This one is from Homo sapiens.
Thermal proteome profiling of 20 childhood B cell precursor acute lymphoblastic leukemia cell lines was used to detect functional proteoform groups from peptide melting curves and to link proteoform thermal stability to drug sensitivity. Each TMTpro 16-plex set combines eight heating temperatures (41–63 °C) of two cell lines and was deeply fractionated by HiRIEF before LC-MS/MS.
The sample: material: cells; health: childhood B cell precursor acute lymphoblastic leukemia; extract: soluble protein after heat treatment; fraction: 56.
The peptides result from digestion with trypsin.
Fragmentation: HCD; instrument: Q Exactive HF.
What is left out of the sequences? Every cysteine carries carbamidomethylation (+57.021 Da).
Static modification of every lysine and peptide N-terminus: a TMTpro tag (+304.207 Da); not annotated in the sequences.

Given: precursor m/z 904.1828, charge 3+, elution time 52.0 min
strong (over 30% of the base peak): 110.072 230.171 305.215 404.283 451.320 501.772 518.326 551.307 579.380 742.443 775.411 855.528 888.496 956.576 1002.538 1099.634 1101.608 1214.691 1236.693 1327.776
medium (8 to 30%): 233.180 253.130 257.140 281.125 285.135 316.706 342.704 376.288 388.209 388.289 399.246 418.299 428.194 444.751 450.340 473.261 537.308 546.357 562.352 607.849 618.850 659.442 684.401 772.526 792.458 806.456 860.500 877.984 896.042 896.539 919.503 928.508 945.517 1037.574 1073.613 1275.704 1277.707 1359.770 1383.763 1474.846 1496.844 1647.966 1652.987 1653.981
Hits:
  VNPCIGGVILFHE[Methyl]TLYQK, probable
Modified residues: methylation on E13; Monoisotopic mass: 2709.5173 Da; Mass error: +3.4 ppm; Explained intensity: 70%; Bonds covered: 16 of 17; Taxon: Homo sapiens; Precursor neutral mass: 2709.527 Da
Fragment annotation:
110.07  H immonium
253.13  internal HE[Methyl]-CO
257.14  internal FH-CO
281.13  internal HE[Methyl]
285.14  internal FH
305.22  intact tag
376.29  a1
404.28  b1
428.19  internal FHE[Methyl]
451.32  y1
518.33  b2
562.35  y2-NH3
579.38  y2
618.85  y7 2+
742.44  y3
775.41  b4
806.46  b12 2+
855.53  y4
860.50  a5
877.98  b13 2+
888.50  b5
919.50  b14-H2O 2+
928.51  b14 2+
945.52  b6
956.58  y5
1002.54  b7
1073.61  a8
1099.63  y6
1101.61  b8
1214.69  b9
1236.69  y7
1327.78  b10
1383.76  y8
1474.85  b11
1496.84  y9